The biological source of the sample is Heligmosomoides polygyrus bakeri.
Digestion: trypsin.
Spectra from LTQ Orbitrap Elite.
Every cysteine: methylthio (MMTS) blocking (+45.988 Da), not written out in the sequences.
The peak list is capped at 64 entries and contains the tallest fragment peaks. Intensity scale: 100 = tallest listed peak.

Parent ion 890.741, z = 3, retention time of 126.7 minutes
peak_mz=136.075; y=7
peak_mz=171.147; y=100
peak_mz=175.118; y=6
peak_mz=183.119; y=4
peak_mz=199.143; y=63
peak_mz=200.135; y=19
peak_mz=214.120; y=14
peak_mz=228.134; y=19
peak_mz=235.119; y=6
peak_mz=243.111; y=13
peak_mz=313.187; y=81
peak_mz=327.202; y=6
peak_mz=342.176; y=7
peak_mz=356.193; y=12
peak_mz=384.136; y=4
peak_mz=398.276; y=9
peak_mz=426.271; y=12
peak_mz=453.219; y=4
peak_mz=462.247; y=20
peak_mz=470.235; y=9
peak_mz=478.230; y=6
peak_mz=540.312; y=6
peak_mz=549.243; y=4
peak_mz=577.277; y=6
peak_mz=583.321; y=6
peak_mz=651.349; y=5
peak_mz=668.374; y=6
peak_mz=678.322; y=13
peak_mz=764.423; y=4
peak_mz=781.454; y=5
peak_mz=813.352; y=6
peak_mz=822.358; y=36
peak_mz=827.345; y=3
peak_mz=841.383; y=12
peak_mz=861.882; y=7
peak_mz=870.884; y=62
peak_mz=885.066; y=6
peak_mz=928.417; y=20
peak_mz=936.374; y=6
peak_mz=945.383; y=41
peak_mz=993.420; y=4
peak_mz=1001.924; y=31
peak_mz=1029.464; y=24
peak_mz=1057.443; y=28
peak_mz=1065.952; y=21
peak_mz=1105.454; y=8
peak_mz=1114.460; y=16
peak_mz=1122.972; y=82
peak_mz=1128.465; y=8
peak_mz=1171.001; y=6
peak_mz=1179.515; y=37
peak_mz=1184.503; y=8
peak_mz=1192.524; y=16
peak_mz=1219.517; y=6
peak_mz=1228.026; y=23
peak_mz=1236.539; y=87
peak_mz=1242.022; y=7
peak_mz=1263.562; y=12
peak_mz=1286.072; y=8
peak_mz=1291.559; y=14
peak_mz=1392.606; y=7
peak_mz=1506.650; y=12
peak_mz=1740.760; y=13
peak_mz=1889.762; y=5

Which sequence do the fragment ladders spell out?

Precursor m/z 890.741, charge 3+, neutral mass 2669.201 Da.

With water plus a proton (19.018) as the starting point, the y ladder from the C-terminus reads:
y1 175.118: +156.100 = R
y3 462.247: +287.129 = possibly M + R, or T + W (order not shown)
y4 577.277: +115.030 = D
y5 678.322: +101.045 = T
y6 841.383: +163.061 = Y
y7 928.417: +87.034 = S
y8 1029.464: +101.047 = T
y9 1192.524: +163.060 = Y
y10 1263.562: +71.038 = A
y11 1392.606: +129.044 = E
y12 1506.650: +114.044 = N
y14 1740.760: +234.110 = possibly A + Y, or F + S, or H + P (order not shown)
y15 1889.762: +149.002 = C(+45.99)
Step from the last y ion to MH+: 780.45 = an open gap

b ladder from the N-terminus, baseline proton = 1.007:
b2 199.143: +198.136 = possibly V + V
b3 313.187: +114.044 = N
b4 426.271: +113.084 = L/I
b5 540.312: +114.041 = N
b6 668.374: +128.062 = Q
b7 781.454: +113.080 = L/I

Result: <gap 198.136>NLNQLC<gap 234.110>NEAYTSYTD<gap 287.129>R, incomplete where a mass is shown. Any L could be I.

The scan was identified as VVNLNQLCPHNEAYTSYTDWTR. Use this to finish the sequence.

Gap 198.136 -> VV (198.137)
Gap 234.110 -> PH (234.112)
Gap 287.129 -> WT (287.127)
The peptide's calculated mass is 2669.200 Da.

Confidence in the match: 99%
Ions assigned:
171.147 → a2+
1236.539 → y20++
1122.972 → y18++
313.187 → b3+
199.143 → b2+
870.884 → y14++
945.383 → y15++
1179.515 → y19++
822.358 → y13++
1001.924 → y16++
1057.443 → y17-NH3++
1029.464 → y8+
1228.026 → y20-NH3++
1065.952 → y17++
928.417 → y7+
462.247 → y3+
228.134 → int. NL
1114.460 → y18-NH3++
1192.524 → y9+
214.120 → int. VN
1740.760 → y14+
678.322 → y5+
243.111 → int. NQ
841.383 → y6+
1263.562 → y10+
356.193 → int. LNQ
426.271 → b4+
1506.650 → y12+
398.276 → a4+
470.235 → int. NLNQ
1286.072 → y21++
342.176 → int. NLN
1392.606 → y11+
861.882 → y14-H2O++
136.075 → immonium Y
936.374 → y15-H2O++
175.118 → y1+
1171.001 → y19-NH3++
235.119 → int. PH
813.352 → y13-H2O++
327.202 → int. VNL
668.374 → b6+
885.066 → parent-NH3+++
540.312 → b5+
577.277 → y4+
651.349 → b6-NH3+
781.454 → b7+
1889.762 → y15+
549.243 → int. PHNEA
764.423 → b7-NH3+
993.420 → y16-NH3++